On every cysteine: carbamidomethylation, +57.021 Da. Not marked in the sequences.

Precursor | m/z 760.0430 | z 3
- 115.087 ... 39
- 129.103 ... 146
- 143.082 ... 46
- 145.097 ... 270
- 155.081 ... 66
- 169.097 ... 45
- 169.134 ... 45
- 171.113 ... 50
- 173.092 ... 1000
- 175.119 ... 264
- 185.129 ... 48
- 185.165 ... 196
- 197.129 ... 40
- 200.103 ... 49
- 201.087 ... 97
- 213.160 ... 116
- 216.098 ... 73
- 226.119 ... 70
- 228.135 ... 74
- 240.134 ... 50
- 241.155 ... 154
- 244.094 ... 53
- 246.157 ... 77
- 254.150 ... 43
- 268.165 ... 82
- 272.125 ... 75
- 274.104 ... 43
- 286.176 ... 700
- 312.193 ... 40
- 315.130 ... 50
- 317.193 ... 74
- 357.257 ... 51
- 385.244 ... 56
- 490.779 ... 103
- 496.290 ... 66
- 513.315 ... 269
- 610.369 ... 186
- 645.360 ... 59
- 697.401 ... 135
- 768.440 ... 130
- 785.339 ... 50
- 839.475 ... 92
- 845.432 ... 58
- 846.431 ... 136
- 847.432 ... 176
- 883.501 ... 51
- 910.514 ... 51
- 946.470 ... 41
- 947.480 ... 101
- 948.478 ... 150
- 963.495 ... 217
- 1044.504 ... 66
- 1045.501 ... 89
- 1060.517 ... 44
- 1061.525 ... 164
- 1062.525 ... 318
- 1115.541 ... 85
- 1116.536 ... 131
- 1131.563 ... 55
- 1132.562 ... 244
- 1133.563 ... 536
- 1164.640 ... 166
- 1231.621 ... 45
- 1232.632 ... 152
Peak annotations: y(1) at 175.119, y(4) at 513.315, y(5) at 610.369, y(6) at 697.401, y(7) at 768.440, y(8) at 839.475, y(9) at 910.514, b(2) at 201.087, b(3) at 272.125, b(9) at 785.339, y(4)-NH3 at 496.290, a(2) at 173.092, int AAG at 200.103, int APA at 240.134, int AGD at 244.094, int SEG at 274.104, int DAQ at 315.130
Proposed peptide: AEAAGDAQAPAASEGAAAASPPQLR
How sure: 90%
Monoisotopic mass: 2277.0986 Da; Error: +3.8 ppm; Bond coverage: 10 of 24; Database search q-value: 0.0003; Protein match: Enoyl reductase (ER) domain-containing protein (VAT1, A0ABI7WPM1); Protein positions: 111-135; Protein's organism: Felis catus; Precursor neutral mass: 2277.107 Da; Order not fixed by the main ion series: A1-E2, A4-A9, P10-A16, P22-L24

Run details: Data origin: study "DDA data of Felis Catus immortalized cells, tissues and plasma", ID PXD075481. organism=Felis catus. Recorded for this sample: material: brain tissue; health: healthy. Proteolysis: trypsin. Instrument = Q Exactive HF; fragmentation = HCD.